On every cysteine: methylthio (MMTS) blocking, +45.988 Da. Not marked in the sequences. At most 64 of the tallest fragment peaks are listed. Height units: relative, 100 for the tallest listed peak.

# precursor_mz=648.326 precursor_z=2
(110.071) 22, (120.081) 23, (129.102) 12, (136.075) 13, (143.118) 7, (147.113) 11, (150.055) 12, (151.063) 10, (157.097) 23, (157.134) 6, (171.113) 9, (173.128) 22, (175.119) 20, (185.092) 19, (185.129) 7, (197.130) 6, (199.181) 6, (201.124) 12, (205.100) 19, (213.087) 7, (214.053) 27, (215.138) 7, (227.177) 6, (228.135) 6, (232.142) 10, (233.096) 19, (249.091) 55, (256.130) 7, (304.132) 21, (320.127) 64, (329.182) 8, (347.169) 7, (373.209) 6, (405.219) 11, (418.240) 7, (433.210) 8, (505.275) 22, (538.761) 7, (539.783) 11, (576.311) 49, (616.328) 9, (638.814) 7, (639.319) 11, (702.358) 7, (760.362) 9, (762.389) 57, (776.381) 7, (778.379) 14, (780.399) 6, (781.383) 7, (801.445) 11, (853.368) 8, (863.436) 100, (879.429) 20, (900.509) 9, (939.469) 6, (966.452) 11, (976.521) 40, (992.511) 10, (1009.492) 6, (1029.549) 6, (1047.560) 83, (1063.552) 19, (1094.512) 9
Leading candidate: TM(+15.99)ALTWASSGVR
Posterior probability: 99%
Runners-up: nothing close
Cleavages seen: 8 of 11 | Residues the ladder does not order: T1-M2, S9-V11
Assigned peaks:
y1	175.119
y4	418.240
y5	505.275
y6	576.311
y7	762.389
y8	863.436
y9	976.521
y10	1047.560
b2	249.091
b3	320.127
b4	433.210
y10-H2O	1029.549
b2-CH4SO	185.092
b3-CH4SO	256.130
a4	405.219
parent-CH4SO++	616.328
parent-H2O++	639.319
internal GV-CO	129.102
internal GV	157.097
internal AL-CO	157.134
internal AL	185.129
internal LT-H2O	197.130
internal LT	215.138

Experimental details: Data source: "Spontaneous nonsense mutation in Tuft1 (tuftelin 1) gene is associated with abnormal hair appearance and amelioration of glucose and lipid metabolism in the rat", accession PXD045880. The sample was obtained from Rattus norvegicus. The protease used was trypsin. For these measurements the instrument was Orbitrap Exploris 480 and fragmentation was done by HCD.